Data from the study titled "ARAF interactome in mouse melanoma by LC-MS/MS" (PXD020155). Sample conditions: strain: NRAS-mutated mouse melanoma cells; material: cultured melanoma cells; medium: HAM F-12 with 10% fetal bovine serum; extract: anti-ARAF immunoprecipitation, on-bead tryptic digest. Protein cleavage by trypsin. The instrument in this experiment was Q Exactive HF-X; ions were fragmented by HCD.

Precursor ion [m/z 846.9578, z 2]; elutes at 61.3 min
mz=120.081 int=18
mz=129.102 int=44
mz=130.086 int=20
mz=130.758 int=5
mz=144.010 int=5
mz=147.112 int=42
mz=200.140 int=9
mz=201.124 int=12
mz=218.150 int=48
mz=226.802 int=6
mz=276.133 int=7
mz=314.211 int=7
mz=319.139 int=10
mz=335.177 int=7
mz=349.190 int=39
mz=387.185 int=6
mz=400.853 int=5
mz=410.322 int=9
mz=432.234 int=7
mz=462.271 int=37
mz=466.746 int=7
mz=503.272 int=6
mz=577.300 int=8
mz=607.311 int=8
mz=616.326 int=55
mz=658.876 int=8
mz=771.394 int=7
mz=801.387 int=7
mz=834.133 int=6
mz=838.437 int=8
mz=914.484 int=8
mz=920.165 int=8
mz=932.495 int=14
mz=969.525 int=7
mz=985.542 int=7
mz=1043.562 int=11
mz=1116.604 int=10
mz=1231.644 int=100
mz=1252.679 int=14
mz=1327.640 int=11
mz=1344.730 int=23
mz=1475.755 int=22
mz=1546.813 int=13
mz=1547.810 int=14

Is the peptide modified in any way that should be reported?
No, there is none to report.

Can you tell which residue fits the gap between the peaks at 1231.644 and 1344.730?
The interval measures 113.086 and matches leucine or isoleucine (L/I), residue mass 113.084.

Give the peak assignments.
- 147.112: y1 +K
- 218.150: y2 +A
- 349.190: y3 +M
- 462.271: y4 +I
- 577.300: y5 +D
- 276.133: b2 +FQ
- 432.234: b3 +R
- 503.272: b4 +A
- 932.495: b9
- 466.746: b9++
- 1116.604: b11 +LA
- 1231.644: b12 +D
- 616.326: b12++
- 1344.730: b13 +I
- 1475.755: b14 +M
- 1546.813: b15 +A
- 129.102: y1-H2O
- 130.086: y1-NH3
- 200.140: y2-H2O
- 201.124: y2-NH3
- 914.484: b9-H2O
- 607.311: b12-H2O++
- 838.437: precursor-NH3++
- 387.185: internal SLAD
- 120.081: F immonium
- 1547.810: b15 isotope

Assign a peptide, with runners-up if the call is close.
#1 FQRAITGASLADIMAK | firm, 99%

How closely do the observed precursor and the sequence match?
The calculated value is m/z 846.9587, and the resulting error is -1.1 ppm.

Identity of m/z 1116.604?
m/z 1116.604 is identified as b11, representing the first 11 residues (FQRAITGASLA), charge 1+.

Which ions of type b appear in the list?
b2, b3, b4, b9, b11, b12, b13, b14 and b15.